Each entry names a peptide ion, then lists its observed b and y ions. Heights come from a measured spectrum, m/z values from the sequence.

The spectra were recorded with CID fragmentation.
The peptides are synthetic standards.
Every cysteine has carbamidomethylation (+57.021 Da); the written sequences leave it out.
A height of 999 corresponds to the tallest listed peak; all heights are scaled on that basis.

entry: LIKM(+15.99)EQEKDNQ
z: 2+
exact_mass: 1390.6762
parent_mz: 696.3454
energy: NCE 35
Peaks
227.175:30 [b2];
261.119:80 [y2];
355.270:70 [b3];
376.146:30 [y3];
444.728:10 [b7^2];
502.306:100 [b4];
504.241:280 [y4];
519.214:50 [y8^2];
566.289:110 [b9^2];
583.261:999 [y9^2];
623.311:559 [b10^2];
631.348:260 [b5];
633.284:270 [y5];
639.803:120 [y10^2];
759.407:100 [b6];
761.342:110 [y6];
888.450:240 [b7];
890.385:110 [y7];
1016.544:190 [b8];
1037.420:340 [y8];
1131.571:190 [b9];
1165.515:90 [y9];
1245.614:60 [b10]

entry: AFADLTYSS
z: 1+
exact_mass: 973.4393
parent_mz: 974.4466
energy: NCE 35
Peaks
405.177:37 [b4];
457.193:12 [y4];
518.261:148 [b5];
570.277:49 [y5];
619.309:333 [b6];
685.304:62 [y6];
756.341:148 [y7];
782.372:888 [b7];
869.404:999 [b8];
903.409:12 [y8]

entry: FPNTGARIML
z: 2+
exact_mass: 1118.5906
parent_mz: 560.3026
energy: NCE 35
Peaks
245.128:90 [b2];
263.142:40 [y2];
330.697:20 [y6^2];
359.171:50 [b3];
372.693:50 [b7^2];
376.226:30 [y3];
381.221:20 [y7^2];
429.235:999 [b8^2];
438.242:80 [y8^2];
460.219:70 [b4];
486.768:679 [y9^2];
494.755:849 [b9^2];
517.241:120 [b5];
532.328:400 [y4];
588.278:20 [b6];
603.365:40 [y5];
660.386:250 [y6];
744.379:60 [b7];
761.434:220 [y7];
857.463:90 [b8];
875.477:250 [y8];
972.530:40 [y9];
988.503:70 [b9]

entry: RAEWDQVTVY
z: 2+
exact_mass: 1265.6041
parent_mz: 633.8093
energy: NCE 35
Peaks
182.081:48 [y1];
281.150:143 [y2];
382.197:95 [y3];
493.738:238 [b8^2];
543.267:999 [b4];
786.353:48 [b6];
885.421:238 [b7];
910.430:95 [y7];
986.469:285 [b8];
1085.537:333 [b9]

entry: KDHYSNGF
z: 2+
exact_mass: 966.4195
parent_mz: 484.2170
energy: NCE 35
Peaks
166.086:409 [y1];
223.108:409 [y2];
244.129:121 [b2];
337.151:45 [y3];
362.656:242 [y6^2];
373.167:166 [b6^2];
381.188:515 [b3];
401.678:999 [b7^2];
420.170:106 [y7^2];
424.183:106 [y4];
544.251:439 [b4];
587.246:409 [y5];
631.283:242 [b5];
724.305:151 [y6];
745.326:182 [b6];
802.348:212 [b7];
839.332:182 [y7]

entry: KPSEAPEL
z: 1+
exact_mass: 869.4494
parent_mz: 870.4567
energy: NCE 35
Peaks
358.197:430 [y3];
429.234:80 [y4];
442.230:90 [b4];
513.267:999 [b5];
558.277:30 [y5];
610.320:40 [b6];
645.309:70 [y6];
739.362:330 [b7];
742.362:280 [y7]

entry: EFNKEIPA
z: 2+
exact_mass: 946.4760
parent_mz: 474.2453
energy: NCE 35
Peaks
187.108:999 [y2];
277.118:21 [b2];
300.192:32 [y3];
391.161:11 [b3];
409.724:64 [y7^2];
429.234:204 [y4];
557.329:21 [y5];
648.299:11 [b5];
671.372:54 [y6];
761.383:655 [b6]

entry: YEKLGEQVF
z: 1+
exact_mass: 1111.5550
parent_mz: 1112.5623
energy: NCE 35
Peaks
421.208:20 [b3];
534.292:160 [b4];
591.314:60 [b5];
692.361:60 [y6];
720.356:250 [b6];
820.456:260 [y7];
848.415:290 [b7];
947.483:999 [b8];
949.499:30 [y8]

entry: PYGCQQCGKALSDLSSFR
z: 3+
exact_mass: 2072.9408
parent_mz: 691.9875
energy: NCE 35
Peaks
261.123:50 [b2];
318.145:30 [b3];
322.187:10 [y2];
409.219:40 [y3];
478.175:40 [b4];
496.251:130 [y4];
540.224:20 [b9^2];
562.309:20 [y10^2];
575.742:130 [b10^2];
590.820:70 [y11^2];
606.234:50 [b5];
609.336:210 [y5];
632.284:80 [b11^2];
670.835:180 [y12^2];
675.800:80 [b12^2];
724.362:110 [y6];
733.314:160 [b13^2];
734.293:110 [b6];
789.856:100 [b14^2];
798.894:20 [y14^2];
811.394:370 [y7];
833.372:30 [b15^2];
878.909:70 [y15^2];
894.323:50 [b7];
907.420:999 [y16^2];
924.479:190 [y8];
950.422:30 [b17^2];
951.345:70 [b8];
988.951:380 [y17^2];
995.516:150 [y9];
1079.440:30 [b9]

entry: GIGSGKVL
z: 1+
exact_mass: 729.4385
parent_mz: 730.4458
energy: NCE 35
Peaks
315.166:40 [b4];
359.265:30 [y3];
372.188:50 [b5];
416.287:30 [y4];
500.283:260 [b6];
503.319:20 [y5];
560.340:140 [y6];
599.351:999 [b7]

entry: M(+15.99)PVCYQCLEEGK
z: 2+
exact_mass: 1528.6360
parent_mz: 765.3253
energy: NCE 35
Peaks
245.095:91 [b2];
333.177:136 [y3];
344.164:182 [b3];
462.219:182 [y4];
504.194:45 [b4];
575.304:182 [y5];
593.747:91 [y9^2];
643.281:227 [y10^2];
667.258:45 [b5];
735.334:545 [y6];
795.316:45 [b6];
863.393:454 [y7];
1026.456:590 [y8];
1068.431:91 [b8];
1186.487:999 [y9];
1197.474:136 [b9];
1285.555:227 [y10];
1326.516:91 [b10];
1382.608:45 [y11];
1383.538:45 [b11]

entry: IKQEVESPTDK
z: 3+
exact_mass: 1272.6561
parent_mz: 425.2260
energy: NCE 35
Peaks
147.113:30 [y1];
185.626:20 [b3^2];
230.624:370 [y4^2];
242.186:90 [b2];
250.147:20 [b4^2];
262.140:50 [y2];
274.140:390 [y5^2];
299.682:649 [b5^2];
338.661:60 [y6^2];
363.187:90 [y3];
364.203:609 [b6^2];
370.245:30 [b3];
388.195:90 [y7^2];
407.719:420 [b7^2];
452.717:10 [y8^2];
460.240:719 [y4];
499.287:280 [b4];
516.746:160 [y9^2];
547.272:999 [y5];
564.283:60 [b10^2];
580.793:639 [y10^2];
598.356:250 [b5];
676.315:759 [y6];
727.398:150 [b6];
775.383:10 [y7];
814.430:70 [b7]

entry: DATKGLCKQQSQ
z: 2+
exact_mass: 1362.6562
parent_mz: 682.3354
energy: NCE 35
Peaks
234.108:143 [y2];
288.119:95 [b3];
362.167:48 [y3];
416.214:95 [b4];
437.726:48 [b8^2];
446.221:24 [y7^2];
473.235:166 [b5];
490.226:95 [y4];
501.755:95 [b9^2];
538.779:404 [y9^2];
565.785:309 [b10^2];
586.320:380 [b6];
589.303:357 [y10^2];
609.301:761 [b11^2];
618.321:500 [y5];
624.822:833 [y11^2];
746.350:262 [b7];
778.351:452 [y6];
874.445:357 [b8];
891.435:190 [y7];
948.457:999 [y8];
1002.504:238 [b9];
1076.552:48 [y9];
1130.562:214 [b10];
1217.594:285 [b11]

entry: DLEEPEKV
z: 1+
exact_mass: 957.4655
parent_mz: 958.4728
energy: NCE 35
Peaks
358.161:20 [b3];
375.224:20 [y3];
472.277:999 [y4];
487.203:80 [b4];
584.256:40 [b5];
601.319:260 [y5];
713.299:90 [b6];
730.362:140 [y6];
841.394:70 [b7];
843.446:549 [y7]